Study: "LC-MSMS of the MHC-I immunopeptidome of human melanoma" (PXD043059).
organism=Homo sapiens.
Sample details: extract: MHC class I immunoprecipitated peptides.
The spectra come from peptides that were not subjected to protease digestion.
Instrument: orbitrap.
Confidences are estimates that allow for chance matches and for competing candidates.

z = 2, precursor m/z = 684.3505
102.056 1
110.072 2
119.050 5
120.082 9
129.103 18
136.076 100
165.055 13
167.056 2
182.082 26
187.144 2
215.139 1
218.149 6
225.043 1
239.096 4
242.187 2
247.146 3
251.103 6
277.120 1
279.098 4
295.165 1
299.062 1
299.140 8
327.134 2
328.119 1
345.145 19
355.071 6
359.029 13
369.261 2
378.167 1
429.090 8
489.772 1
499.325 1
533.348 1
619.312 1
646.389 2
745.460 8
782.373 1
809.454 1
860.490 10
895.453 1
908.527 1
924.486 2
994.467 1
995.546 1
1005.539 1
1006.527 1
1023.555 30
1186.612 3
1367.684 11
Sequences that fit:
* KLKEFVDYYY (prob. 99%)
Modified residues: none
Monoisotopic mass: 1366.6809 Da
Precursor mass error: +4.0 ppm
Bond coverage: 7 of 9
Organism: Homo sapiens
Residues whose order the peaks leave open: K1-L2, K3-E4
Identified fragments: 102.056 imm. E, 120.082 imm. F, 136.076 imm. Y, 182.082 y1, 242.187 b2, 247.146 internal FV, 251.103 internal DY-CO, 277.120 internal EF, 279.098 internal DY, 327.134 y2-H2O, 345.145 y2, 378.167 internal VDY, 499.325 b4, 646.389 b5, 745.460 b6, 860.490 b7, 1005.539 b8-H2O, 1006.527 b8-NH3, 1023.555 b8, 1186.612 b9, 1367.684 precursor